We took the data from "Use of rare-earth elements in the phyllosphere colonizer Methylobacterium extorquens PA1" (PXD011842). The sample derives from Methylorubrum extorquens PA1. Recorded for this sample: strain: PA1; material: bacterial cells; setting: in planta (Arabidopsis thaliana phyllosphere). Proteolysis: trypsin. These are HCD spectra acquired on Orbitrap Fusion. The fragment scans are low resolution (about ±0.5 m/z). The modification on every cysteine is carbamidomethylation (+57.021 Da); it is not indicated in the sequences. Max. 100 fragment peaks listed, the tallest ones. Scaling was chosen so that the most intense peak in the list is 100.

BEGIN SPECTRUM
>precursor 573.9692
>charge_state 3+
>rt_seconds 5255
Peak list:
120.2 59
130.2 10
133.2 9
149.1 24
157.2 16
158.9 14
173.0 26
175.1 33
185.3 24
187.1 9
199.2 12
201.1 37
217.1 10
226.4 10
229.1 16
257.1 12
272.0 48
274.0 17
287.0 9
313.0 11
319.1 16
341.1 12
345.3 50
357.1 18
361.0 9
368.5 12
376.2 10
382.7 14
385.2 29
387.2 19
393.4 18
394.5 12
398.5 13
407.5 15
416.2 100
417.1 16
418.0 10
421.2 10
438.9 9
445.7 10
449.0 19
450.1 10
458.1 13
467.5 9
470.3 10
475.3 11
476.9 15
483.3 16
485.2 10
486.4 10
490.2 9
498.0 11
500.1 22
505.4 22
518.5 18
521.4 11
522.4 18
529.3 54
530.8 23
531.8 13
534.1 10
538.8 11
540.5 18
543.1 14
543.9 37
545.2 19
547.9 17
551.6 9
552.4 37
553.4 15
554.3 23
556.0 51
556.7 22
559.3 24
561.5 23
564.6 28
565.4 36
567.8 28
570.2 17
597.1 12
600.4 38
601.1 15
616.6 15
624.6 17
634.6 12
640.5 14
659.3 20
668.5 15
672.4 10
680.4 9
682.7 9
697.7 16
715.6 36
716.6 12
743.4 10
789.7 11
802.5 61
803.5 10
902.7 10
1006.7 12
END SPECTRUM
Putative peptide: AEAILDTGFSDALAAVR (prob. 99%)
Monoisotopic mass: 1718.8839 Da; Precursor error: +1.1 ppm; Order not shown by the fragments: A1-E2, L5-D6, T7-G8, A15-V16
Assigned peaks: 120.2: immonium F, 175.1: y(1), 201.1: b(2), 257.1: y(2)-NH3, 272.0: b(3), 345.3: y(3), 385.2: b(4), 416.2: y(4), 417.1: y(4) 13C, 475.3: y(9)^2, 529.3: y(5), 554.3: y(11)^2, 600.4: y(6), 668.5: y(13)^2, 715.6: y(7), 716.6: y(7) 13C, 802.5: y(8), 803.5: y(8) 13C